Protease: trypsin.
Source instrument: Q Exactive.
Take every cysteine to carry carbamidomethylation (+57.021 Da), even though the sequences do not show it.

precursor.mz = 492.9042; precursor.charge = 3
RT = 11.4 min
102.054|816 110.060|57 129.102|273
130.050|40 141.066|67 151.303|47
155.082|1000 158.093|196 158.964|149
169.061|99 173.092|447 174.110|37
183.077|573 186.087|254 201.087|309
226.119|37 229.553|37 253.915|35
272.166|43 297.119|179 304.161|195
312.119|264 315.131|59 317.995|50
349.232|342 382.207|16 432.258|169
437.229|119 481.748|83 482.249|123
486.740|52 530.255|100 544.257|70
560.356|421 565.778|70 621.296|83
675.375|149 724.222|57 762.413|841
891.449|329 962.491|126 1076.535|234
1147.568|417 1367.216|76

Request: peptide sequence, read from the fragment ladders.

Neutral mass 1475.691 Da (precursor m/z 492.9042, 3+).

The y-ion series, read from the C-terminus, with a start of 19.018 (water plus a proton):
y2 304.161: +285.143 = a gap, perhaps E + R, or V + W
y3 432.258: +128.097 = K
y4 560.356: +128.098 = K
y5 675.375: +115.019 = D
y6 762.413: +87.038 = S
y7 891.449: +129.036 = E
y8 962.491: +71.042 = A
y9 1076.535: +114.044 = N
y10 1147.568: +71.033 = A
End of the y ladder to MH+: 329.13 = a gap, left open

From these steps alone: <329.13>ANAESDKK<285.143>.

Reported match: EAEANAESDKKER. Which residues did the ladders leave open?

329.13 = EAE (calculated 329.122)
285.143 = ER (calculated 285.144)
Total: 1475.685 Da calculated, 1475.691 Da from the precursor.

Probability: 0.99
Fragment matches:
762.413 y6
102.054 a1
183.077 b2-H2O
173.092 a2
560.356 y4
1147.568 y10
891.449 y7
201.087 b2
312.119 b3-H2O
186.087 internal AN
1076.535 y9
158.093 y1-NH3
304.161 y2
297.119 internal EAN-H2O
432.258 y3
675.375 y5
962.491 y8
437.229 y7-H2O++
530.255 y9-NH3++
481.748 y8++
565.778 y10-NH3++
315.131 internal EAN
272.166 y4-NH3++